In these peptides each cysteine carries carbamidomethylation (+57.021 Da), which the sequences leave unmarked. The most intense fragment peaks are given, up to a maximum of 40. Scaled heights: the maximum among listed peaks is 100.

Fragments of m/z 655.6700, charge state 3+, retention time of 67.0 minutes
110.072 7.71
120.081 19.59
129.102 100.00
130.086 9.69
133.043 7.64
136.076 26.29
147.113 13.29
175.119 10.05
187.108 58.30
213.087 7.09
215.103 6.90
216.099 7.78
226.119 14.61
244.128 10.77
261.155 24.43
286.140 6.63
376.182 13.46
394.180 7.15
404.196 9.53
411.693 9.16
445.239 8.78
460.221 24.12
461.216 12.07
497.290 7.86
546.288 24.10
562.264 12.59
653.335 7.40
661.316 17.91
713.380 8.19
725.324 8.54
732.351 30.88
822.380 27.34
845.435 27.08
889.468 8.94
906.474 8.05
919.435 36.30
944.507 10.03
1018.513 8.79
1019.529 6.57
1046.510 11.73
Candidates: {"DVKDGKYSQVLAN(+0.98)GLDNK": 0.99}
PTMs: deamidation on N13; Elemental formula: C84H137N23O31; Intensity explained: 57%; Bond coverage: 9 of 17; Taxon: Homo sapiens; Order not fixed by the main ion series: D1-V2, K3-Q9, G14-L15
Annotated peaks: y1-H2O at 129.102; a2 at 187.108; y7 at 732.351; y8 at 845.435; Y immonium at 136.076; y2 at 261.155; y5 at 546.288; y6 at 661.316; y3 at 376.182; y1 at 147.113; y2-NH3 at 244.128; y9 at 944.507; y1-NH3 at 130.086; int SQ at 216.099; b2 at 215.103; int N(+0.98)GL at 286.140

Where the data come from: The sample was sourced from Homo sapiens. Experimental condition: material: primary fibroblasts; treatment: untreated control; extract: nuclear protein fraction; method: LC-MS/MS Q Exactive, data-dependent, label-free. The sample was digested using trypsin. The experiment used HCD for fragmentation.